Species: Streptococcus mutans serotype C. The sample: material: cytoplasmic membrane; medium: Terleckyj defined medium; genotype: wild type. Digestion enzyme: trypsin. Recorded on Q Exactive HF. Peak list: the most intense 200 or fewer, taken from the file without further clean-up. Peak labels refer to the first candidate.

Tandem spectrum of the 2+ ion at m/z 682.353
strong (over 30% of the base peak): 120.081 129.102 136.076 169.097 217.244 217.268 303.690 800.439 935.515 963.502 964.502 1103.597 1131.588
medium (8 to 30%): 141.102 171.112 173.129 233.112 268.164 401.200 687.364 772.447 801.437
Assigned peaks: 136.076 = Imm-Y, 141.102 = internal-PA-CO, 169.097 = internal-PA, 171.112 = internal-GI, 233.112 = y2, 268.164 = internal-PAV, 401.200 = y4, 687.364 = b6, 772.447 = a7, 800.439 = b7, 801.437 = b7 isotope, 963.502 = b8, 964.502 = b8 isotope, 1103.597 = a10, 1131.588 = b10
Putative peptide: RLTQMGIYPAVD - strong, 85%
PTMs: none
Share of listed intensity explained: 66%
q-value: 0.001
From protein: ATP synthase subunit beta (atpD, P95789)
Location: 331-342
Species: Streptococcus mutans
Measured neutral mass: 1362.691 Da